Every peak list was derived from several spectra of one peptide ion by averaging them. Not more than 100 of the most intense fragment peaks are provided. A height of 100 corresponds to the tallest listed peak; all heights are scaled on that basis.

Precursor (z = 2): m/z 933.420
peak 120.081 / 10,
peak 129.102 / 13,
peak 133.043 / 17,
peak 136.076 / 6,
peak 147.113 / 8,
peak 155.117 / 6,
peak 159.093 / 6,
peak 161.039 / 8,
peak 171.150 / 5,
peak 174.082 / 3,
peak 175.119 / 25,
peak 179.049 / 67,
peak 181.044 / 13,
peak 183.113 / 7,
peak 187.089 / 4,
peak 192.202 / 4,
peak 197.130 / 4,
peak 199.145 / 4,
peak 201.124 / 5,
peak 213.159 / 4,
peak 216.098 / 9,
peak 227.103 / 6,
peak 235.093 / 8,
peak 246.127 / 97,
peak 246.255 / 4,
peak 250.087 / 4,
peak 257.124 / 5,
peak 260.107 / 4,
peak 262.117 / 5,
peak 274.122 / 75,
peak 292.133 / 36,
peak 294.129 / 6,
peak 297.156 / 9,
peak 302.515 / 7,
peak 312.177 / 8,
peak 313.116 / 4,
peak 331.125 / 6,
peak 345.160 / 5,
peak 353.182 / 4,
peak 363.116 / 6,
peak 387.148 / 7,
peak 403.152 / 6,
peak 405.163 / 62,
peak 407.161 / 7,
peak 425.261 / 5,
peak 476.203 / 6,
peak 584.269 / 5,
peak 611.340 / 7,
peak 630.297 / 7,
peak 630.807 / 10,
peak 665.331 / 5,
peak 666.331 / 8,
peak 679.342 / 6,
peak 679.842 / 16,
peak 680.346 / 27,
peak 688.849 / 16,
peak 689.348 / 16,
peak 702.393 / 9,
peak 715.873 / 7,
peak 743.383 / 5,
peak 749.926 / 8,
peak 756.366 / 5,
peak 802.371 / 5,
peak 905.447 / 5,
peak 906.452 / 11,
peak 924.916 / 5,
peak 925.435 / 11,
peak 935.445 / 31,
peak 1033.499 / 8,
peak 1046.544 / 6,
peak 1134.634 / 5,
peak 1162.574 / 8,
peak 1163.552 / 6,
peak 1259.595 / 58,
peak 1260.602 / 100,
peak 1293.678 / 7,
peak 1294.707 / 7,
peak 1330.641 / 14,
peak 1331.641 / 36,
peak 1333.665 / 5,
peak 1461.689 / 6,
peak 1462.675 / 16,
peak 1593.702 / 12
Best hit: C[+57.0215]IMMAPEQYMWLHR, 99%
PTMs: carbamidomethylation on C1
Peak labels: 246.127 [a(2)] | 274.122 [b(2)] | 405.163 [b(3)] | 1259.595 [y(9)] | 175.119 [y(1)] | 133.043 [a(1)] | 1330.641 [y(10)] | 630.807 [y(9)++ isotope] | 312.177 [y(2)] | 1033.499 [y(7)] | 611.340 [y(4)] | 387.148 [b(3)-H2O] | 630.297 [y(9)++] | 136.076 [immonium Y] | 159.093 [immonium W] | 1461.689 [y(11)] | 425.261 [y(3)] | 905.447 [y(6)] | 924.916 [prec-NH3++]

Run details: Source organism: Escherichia coli. Fragmentation technique: HCD.